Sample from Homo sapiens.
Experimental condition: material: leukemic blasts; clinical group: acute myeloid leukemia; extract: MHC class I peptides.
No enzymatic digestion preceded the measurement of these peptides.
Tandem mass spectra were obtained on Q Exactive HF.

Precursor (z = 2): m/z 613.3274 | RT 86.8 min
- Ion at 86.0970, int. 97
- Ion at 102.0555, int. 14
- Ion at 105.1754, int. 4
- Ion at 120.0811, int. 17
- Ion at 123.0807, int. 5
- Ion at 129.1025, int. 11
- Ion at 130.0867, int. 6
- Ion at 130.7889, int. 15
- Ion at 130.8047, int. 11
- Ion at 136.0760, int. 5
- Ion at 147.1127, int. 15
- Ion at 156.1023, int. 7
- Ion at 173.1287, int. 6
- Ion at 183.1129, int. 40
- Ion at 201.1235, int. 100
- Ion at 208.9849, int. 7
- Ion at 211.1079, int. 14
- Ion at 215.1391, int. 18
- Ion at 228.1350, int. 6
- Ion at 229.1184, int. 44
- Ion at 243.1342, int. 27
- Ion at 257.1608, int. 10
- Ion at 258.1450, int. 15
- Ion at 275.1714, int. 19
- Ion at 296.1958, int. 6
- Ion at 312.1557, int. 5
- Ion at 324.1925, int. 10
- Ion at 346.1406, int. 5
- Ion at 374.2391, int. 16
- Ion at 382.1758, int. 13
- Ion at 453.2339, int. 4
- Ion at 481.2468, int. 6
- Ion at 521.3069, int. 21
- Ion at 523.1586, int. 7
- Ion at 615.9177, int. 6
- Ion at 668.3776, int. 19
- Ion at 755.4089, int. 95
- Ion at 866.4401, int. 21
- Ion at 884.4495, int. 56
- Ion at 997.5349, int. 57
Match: EVLESFFVQK
Posterior probability: 99%
Alternative assignments: n/a
Modifications: none
Elemental formula: C58H88N12O17
Monoisotopic mass: 1224.6390 Da
Precursor mass error: +1.0 ppm
Matched intensity: 85%
Backbone bonds with an ion: 8 of 9
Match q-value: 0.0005
Taxon: Homo sapiens
Residues whose order the peaks leave open: E1-V2
Interpreted peaks: {"immonium L/I": 86.0970, "a1": 102.0555, "immonium F": 120.0811, "y1-18": 129.1025, "y1-17": 130.0867, "y1": 147.1127, "a2": 201.1235, "b2-18": 211.1079, "LE-28 internal": 215.1391, "VQ internal": 228.1350, "b2": 229.1184, "LE internal": 243.1342, "y2-18": 257.1608, "y2-17": 258.1450, "y2": 275.1714, "b3-18": 324.1925, "y3": 374.2391, "SFF internal": 382.1758, "b4-18": 453.2339, "SFFV internal": 481.2468, "y4": 521.3069, "y5": 668.3776, "y6": 755.4089, "y7-18": 866.4401, "y7": 884.4495, "y8": 997.5349}